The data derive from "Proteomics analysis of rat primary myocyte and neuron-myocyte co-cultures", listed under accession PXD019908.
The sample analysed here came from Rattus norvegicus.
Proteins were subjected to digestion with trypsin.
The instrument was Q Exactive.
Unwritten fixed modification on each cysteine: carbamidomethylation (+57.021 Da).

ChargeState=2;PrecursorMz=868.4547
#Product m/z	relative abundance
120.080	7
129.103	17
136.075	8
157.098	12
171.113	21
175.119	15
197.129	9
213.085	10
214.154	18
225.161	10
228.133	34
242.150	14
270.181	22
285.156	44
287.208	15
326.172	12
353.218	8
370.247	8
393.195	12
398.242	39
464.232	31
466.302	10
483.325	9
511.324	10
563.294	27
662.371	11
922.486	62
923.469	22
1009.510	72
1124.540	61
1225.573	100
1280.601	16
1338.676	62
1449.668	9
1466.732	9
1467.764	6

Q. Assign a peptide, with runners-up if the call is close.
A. IGVQLTDSPYVVASMR
Posterior probability: 0.99
Lower-ranked matches: none

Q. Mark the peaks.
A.
- 129.103: int. GV-CO
- 136.075: immonium Y
- 157.098: int. GV
- 171.113: b2
- 175.119: y1
- 214.154: int. QL-CO
- 228.133: int. VQ
- 242.150: int. QL
- 270.181: b3
- 285.156: int. GVQ
- 370.247: a4
- 393.195: y3
- 398.242: b4
- 464.232: y4
- 483.325: a5
- 511.324: b5
- 563.294: y5
- 662.371: y6
- 922.486: y8
- 1009.510: y9
- 1124.540: y10
- 1225.573: y11
- 1338.676: y12
- 1466.732: y13